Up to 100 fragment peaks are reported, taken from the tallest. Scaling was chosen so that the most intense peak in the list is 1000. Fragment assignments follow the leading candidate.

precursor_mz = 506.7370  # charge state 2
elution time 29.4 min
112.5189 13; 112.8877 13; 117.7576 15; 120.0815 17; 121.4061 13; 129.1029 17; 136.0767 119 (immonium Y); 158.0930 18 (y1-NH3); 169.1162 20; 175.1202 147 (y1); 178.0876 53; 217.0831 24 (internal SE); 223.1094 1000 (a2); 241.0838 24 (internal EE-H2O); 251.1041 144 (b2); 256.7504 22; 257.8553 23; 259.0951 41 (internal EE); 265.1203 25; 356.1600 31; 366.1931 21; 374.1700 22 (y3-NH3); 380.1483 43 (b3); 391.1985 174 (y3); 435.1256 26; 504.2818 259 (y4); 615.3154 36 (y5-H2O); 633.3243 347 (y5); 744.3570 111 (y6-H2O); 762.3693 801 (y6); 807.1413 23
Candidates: {"SYEEISER": "secure"}
Elemental formula: C42H65N11O18; Calculated mass: 1011.4509 Da; Matched intensity: 91%; Neutral mass: 1011.459 Da; Residues the ladder does not order: S1-Y2, S6-E7

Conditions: The proteins underwent trypsin digestion. Fragment spectra were generated by HCD and measured on Orbitrap Fusion Lumos.